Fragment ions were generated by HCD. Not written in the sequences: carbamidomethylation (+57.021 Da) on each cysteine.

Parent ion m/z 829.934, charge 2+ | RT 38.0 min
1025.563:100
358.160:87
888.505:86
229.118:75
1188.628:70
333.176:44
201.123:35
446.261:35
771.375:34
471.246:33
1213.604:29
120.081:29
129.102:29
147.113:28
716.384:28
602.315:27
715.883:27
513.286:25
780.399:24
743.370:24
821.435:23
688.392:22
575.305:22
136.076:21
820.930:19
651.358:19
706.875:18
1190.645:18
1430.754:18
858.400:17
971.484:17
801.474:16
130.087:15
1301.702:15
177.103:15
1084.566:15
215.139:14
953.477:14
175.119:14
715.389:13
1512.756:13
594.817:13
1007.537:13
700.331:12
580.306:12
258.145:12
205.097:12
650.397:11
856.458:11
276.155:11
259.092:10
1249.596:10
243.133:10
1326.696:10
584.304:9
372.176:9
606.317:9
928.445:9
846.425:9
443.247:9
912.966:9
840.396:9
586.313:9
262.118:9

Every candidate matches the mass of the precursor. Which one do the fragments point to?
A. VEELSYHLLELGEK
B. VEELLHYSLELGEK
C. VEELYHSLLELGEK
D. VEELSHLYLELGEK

C, peptide VEELYHSLLELGEK. How many b and y ions does each candidate match? 23 for A, 21 for B, 27 for C and 21 for D.

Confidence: very high, 99%
Ion assignments: y1 = 147.113, y2 = 276.155, y3 = 333.176, y4 = 446.261, y5 = 575.305, y6 = 688.392, y7 = 801.474, y8 = 888.505, y9 = 1025.563, y9++ = 513.286, y10 = 1188.628, y10++ = 594.817, y11 = 1301.702, y11++ = 651.358, y12 = 1430.754, y12++ = 715.883, y13++ = 780.399, b2 = 229.118, b3 = 358.160, b4 = 471.246, b6 = 771.375, b7 = 858.400, b8 = 971.484, b9 = 1084.566, b10 = 1213.604, b11 = 1326.696, b13 = 1512.756, y1-H2O = 129.102, y1-NH3 = 130.087, y2-H2O = 258.145, y12-H2O++ = 706.875, b7-H2O = 840.396, b8-H2O = 953.477, a2 = 201.123, a4 = 443.247, a6 = 743.370, prec-H2O++ = 820.930, internal EL-CO = 215.139, internal EL = 243.133, internal EE = 259.092, internal EEL = 372.176, imm(Y) = 136.076, y12++ iso1 = 716.384, prec-H2O++ iso1 = 821.435